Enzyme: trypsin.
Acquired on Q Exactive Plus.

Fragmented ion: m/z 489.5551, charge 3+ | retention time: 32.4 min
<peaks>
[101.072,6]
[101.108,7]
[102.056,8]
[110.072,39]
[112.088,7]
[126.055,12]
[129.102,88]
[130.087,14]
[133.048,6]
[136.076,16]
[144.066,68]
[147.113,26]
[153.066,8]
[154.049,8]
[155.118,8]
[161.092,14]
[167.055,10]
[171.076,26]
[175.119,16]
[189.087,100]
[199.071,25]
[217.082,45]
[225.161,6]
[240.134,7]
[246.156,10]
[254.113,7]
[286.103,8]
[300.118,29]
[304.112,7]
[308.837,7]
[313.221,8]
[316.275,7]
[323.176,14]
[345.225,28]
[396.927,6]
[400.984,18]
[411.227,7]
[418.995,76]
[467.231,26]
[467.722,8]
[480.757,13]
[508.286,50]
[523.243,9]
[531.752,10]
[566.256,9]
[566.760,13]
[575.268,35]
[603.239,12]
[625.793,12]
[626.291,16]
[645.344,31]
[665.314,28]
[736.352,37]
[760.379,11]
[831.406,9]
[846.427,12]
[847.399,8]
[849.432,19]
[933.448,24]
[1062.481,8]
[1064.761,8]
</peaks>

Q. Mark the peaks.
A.
175.119,y1 +R
246.156,y2 +A
345.225,y3 +V
508.286,y4 +Y
645.344,y5 +H
323.176,y5^2
846.427,y7 +SN
933.448,y8 +S
467.231,y8^2
531.752,y9^2 +E
575.268,y10^2 +S
625.793,y11^2 +T
217.082,b2 +DT
523.243,y9-NH3^2
566.256,y10-H2O^2
566.760,y10-NH3^2
199.071,b2-H2O
300.118,b3-H2O
189.087,a2
286.103,internal-SES-H2O
304.112,internal-SES
102.056,immonium E
110.072,immonium H
112.088,immonium R-NH3
136.076,immonium Y
626.291,y11^2 13C

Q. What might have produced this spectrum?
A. DTTSESSNHYVAR
ID confidence: 99%
Could also be: -